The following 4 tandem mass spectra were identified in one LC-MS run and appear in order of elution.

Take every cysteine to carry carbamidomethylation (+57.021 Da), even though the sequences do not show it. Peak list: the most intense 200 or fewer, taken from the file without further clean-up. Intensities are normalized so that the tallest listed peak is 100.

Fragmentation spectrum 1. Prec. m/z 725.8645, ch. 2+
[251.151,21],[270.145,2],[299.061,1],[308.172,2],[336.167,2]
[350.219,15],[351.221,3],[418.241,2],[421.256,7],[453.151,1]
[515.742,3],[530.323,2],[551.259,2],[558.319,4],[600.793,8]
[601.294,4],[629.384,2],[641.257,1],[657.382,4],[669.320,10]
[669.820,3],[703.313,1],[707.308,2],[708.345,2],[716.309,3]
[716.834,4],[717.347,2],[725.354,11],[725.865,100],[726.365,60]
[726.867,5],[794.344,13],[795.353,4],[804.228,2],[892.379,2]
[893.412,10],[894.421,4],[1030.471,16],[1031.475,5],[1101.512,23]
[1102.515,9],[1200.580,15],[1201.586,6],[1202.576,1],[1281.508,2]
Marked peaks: [(418.24, "y(4)+"), (707.31, "y(6)+"), (794.34, "y(7)+"), (893.41, "y(8)+"), (1030.47, "y(9)+"), (515.74, "y(9)++"), (1101.51, "y(10)+"), (551.26, "y(10)++"), (1200.58, "y(11)+"), (600.79, "y(11)++"), (669.32, "y(12)++"), (251.15, "b(2)+"), (350.22, "b(3)+"), (421.26, "b(4)+"), (558.32, "b(5)+"), (657.38, "b(6)+"), (530.32, "a(5)+"), (629.38, "a(6)+"), (717.35, "parent-NH3++"), (725.87, "parent++"), (308.17, "int(HVA)"), (351.22, "b(3)+ iso1"), (601.29, "y(11)++ iso1"), (669.82, "y(12)++ iso1"), (726.37, "parent++ iso1"), (726.87, "parent++ iso2"), (795.35, "y(7)+ iso1"), (894.42, "y(8)+ iso1"), (1031.48, "y(9)+ iso1"), (1102.52, "y(10)+ iso1"), (1201.59, "y(11)+ iso1")]
Possible identities: {"LHVAHVSCEGSVR": "very high"}
Calculated mass: 1449.7147 Da
Cleavages seen: 8 of 12

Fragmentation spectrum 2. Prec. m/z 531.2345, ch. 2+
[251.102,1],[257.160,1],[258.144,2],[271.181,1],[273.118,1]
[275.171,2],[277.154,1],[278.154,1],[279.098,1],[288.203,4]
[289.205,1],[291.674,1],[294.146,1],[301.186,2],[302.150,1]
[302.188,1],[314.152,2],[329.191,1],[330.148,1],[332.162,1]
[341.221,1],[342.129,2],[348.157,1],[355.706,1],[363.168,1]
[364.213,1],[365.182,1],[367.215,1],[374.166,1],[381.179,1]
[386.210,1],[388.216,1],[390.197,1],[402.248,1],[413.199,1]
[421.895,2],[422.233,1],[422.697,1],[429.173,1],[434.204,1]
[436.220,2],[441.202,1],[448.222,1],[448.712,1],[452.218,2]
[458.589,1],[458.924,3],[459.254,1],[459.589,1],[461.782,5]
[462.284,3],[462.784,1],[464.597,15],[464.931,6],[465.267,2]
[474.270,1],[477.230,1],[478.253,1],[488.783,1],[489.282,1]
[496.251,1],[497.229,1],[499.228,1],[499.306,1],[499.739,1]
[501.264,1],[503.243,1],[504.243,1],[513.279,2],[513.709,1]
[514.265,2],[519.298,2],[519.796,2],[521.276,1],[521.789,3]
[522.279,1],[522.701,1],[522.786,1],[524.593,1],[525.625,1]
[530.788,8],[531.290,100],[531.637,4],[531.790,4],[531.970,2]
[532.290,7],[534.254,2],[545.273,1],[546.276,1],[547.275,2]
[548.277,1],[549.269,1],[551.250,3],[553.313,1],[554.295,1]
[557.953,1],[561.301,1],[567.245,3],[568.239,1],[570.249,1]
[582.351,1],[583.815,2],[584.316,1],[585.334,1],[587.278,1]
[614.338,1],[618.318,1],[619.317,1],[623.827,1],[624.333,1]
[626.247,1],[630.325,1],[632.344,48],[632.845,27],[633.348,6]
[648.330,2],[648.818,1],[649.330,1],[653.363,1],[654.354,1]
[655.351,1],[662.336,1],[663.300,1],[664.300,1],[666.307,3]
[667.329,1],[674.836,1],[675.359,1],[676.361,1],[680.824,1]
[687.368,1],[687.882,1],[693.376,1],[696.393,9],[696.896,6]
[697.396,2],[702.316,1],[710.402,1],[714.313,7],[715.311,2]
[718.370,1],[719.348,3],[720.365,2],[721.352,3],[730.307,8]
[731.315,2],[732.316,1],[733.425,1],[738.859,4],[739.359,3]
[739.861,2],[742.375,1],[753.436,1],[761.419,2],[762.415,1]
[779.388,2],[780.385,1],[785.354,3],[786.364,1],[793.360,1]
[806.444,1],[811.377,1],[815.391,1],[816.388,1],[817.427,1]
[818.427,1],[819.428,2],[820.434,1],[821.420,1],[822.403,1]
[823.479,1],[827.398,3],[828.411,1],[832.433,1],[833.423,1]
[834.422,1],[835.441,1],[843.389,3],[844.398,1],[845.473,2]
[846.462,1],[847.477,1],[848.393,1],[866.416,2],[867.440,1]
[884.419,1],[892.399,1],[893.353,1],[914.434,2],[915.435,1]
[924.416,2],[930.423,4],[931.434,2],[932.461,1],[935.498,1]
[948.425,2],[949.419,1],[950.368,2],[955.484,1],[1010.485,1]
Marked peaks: [(294.15, "y(2)+"), (381.18, "y(3)+"), (452.22, "y(4)+"), (567.25, "y(5)+"), (730.31, "y(6)+"), (843.39, "y(7)+"), (930.42, "y(8)+"), (332.16, "b(3)+"), (363.17, "y(3)-H2O+"), (388.22, "y(4)-CH4SO+"), (434.20, "y(4)-H2O+"), (503.24, "y(5)-CH4SO+"), (666.31, "y(6)-CH4SO+"), (779.39, "y(7)-CH4SO+"), (413.20, "y(7)-H2O++"), (314.15, "b(3)-H2O+"), (504.24, "y(5)-CH4SO+ iso1"), (731.32, "y(6)+ iso1"), (732.32, "y(6)+ iso2"), (780.39, "y(7)-CH4SO+ iso1"), (844.40, "y(7)+ iso1"), (931.43, "y(8)+ iso1")]
Possible identities: {"MSIYDASM[Oxidation]K": "high"}
Calculated mass: 1060.4569 Da
Cleavages seen: 7 of 8

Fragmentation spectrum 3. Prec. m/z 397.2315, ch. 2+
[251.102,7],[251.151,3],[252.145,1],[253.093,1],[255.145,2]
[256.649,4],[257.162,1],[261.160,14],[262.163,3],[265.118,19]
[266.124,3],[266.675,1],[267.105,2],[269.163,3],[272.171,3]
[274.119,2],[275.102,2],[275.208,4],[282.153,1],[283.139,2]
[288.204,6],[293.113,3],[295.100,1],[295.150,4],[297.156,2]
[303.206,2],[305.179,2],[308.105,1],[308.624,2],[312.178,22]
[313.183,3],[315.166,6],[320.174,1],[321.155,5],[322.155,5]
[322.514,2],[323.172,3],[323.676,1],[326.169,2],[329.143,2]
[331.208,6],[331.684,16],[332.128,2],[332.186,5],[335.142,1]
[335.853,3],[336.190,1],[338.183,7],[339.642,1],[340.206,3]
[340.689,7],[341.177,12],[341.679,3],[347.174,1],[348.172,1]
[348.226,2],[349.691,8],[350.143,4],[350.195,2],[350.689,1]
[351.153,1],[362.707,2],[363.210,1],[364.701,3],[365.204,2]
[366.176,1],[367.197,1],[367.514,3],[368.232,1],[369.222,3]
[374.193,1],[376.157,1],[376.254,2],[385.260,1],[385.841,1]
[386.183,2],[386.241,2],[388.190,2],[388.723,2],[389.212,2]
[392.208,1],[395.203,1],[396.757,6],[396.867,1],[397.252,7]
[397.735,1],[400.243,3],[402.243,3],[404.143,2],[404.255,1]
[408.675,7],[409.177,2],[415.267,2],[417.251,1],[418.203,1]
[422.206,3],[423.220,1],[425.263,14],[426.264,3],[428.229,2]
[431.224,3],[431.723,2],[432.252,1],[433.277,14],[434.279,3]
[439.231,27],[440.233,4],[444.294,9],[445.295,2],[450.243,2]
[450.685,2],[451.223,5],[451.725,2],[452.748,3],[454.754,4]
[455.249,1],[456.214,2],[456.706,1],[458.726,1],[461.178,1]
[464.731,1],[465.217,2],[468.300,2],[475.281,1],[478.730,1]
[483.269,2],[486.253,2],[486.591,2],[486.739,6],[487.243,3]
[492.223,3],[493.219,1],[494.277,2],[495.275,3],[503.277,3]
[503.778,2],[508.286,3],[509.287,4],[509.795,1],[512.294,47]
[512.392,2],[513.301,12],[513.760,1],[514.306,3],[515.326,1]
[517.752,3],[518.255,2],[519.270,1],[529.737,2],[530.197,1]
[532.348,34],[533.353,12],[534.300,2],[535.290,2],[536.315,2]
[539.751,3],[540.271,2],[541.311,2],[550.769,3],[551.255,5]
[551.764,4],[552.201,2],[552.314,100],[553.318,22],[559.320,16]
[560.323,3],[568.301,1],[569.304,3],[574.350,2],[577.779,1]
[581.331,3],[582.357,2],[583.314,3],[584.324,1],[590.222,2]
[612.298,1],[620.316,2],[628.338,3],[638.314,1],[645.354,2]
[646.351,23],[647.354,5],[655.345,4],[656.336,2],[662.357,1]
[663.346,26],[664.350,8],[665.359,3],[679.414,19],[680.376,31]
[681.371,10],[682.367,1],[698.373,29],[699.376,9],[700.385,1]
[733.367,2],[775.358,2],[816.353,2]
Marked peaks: [(272.17, "y(2)+"), (369.22, "y(3)+"), (468.30, "y(4)+"), (583.31, "y(5)+"), (680.38, "y(6)+"), (340.69, "y(6)++"), (326.17, "b(3)+"), (255.15, "y(2)-NH3+"), (662.36, "y(6)-H2O+"), (663.35, "y(6)-NH3+"), (331.68, "y(6)-H2O++"), (388.72, "parent-NH3++"), (332.19, "y(6)-H2O++ iso1"), (664.35, "y(6)-NH3+ iso1"), (665.36, "y(6)-NH3+ iso2")]
Possible identities: {"LPDVPPR": "high"}
Calculated mass: 792.4494 Da
Cleavages seen: 5 of 6
Likely also present: AQEYWSIHR (3+), giving y(2)+ 312.18, b(3)+ 329.14, y(3)+ 425.26, y(4)+ 512.29, y(5)+ 698.37

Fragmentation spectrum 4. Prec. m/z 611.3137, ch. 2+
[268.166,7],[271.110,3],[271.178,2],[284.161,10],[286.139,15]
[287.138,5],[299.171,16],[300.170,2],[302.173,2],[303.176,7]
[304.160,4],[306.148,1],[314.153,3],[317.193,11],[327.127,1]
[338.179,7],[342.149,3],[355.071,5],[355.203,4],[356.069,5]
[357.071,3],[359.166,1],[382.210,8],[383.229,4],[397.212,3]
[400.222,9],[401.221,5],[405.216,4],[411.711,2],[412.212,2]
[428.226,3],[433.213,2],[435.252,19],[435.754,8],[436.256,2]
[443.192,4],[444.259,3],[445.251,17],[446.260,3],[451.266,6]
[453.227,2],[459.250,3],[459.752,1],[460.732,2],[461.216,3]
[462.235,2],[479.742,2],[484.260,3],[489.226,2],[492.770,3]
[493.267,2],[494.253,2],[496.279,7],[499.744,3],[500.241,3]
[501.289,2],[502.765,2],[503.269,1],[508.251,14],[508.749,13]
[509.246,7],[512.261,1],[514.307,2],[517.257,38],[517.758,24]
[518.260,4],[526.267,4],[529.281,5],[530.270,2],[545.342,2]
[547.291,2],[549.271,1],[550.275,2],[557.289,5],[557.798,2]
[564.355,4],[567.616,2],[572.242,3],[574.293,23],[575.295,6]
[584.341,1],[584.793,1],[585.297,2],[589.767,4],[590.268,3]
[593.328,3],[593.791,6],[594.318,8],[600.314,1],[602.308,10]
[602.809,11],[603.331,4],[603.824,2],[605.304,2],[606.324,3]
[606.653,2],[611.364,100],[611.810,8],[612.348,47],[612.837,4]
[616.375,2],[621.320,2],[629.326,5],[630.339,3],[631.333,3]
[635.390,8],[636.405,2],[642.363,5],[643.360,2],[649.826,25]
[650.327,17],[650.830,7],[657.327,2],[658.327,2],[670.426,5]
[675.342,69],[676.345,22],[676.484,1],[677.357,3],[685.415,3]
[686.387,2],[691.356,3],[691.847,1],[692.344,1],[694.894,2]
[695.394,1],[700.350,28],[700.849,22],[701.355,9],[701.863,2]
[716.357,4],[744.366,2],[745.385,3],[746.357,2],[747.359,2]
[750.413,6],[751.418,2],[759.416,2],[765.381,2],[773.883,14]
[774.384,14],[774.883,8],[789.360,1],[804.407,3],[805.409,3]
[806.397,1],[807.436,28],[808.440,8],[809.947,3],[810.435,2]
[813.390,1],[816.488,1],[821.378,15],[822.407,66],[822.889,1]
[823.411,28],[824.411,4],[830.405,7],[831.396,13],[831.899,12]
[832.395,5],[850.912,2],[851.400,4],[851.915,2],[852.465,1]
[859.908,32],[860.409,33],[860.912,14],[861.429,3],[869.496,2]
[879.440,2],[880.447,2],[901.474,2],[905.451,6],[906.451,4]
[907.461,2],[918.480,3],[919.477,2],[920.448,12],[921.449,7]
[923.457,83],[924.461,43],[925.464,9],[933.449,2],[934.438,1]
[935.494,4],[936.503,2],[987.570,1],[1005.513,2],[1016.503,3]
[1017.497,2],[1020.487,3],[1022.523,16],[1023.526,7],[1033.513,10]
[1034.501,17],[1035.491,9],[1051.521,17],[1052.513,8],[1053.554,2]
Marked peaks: [(317.19, "y(3)+"), (445.25, "y(4)+"), (574.29, "y(5)+"), (675.34, "y(6)+"), (338.18, "y(6)++"), (822.41, "y(7)+"), (411.71, "y(7)++"), (923.46, "y(8)+"), (462.24, "y(8)++"), (1051.52, "y(9)+"), (526.27, "y(9)++"), (299.17, "b(3)+"), (400.22, "b(4)+"), (547.29, "b(5)+"), (905.45, "b(8)+"), (300.17, "y(3)-NH3+"), (428.23, "y(4)-NH3+"), (657.33, "y(6)-H2O+"), (658.33, "y(6)-NH3+"), (804.41, "y(7)-H2O+"), (453.23, "y(8)-H2O++"), (1033.51, "y(9)-H2O+"), (1034.50, "y(9)-NH3+"), (517.26, "y(9)-H2O++"), (382.21, "b(4)-H2O+"), (529.28, "b(5)-H2O+"), (530.27, "b(5)-NH3+"), (271.18, "a(3)+"), (602.31, "parent-H2O++"), (602.81, "parent-NH3++"), (401.22, "b(4)+ iso1"), (412.21, "y(7)++ iso1"), (517.76, "y(9)-H2O++ iso1"), (518.26, "y(9)-H2O++ iso2"), (575.30, "y(5)+ iso1"), (676.35, "y(6)+ iso1"), (823.41, "y(7)+ iso1"), (824.41, "y(7)+ iso2"), (906.45, "b(8)+ iso1"), (907.46, "b(8)+ iso2"), (924.46, "y(8)+ iso1"), (925.46, "y(8)+ iso2")]
Possible identities: {"GLQTFTEQAAR": "very high"}
Calculated mass: 1220.6149 Da
Cleavages seen: 7 of 10

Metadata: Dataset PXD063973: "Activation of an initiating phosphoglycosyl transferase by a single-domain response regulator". Taxon: Myxococcus xanthus DK 1622. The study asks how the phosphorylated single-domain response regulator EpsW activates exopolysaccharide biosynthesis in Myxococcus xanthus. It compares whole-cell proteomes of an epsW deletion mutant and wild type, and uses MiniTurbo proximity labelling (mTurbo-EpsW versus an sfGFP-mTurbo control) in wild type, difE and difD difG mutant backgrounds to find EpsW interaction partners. For digestion, trypsin was used. Instrument: Orbitrap Exploris 480, HCD.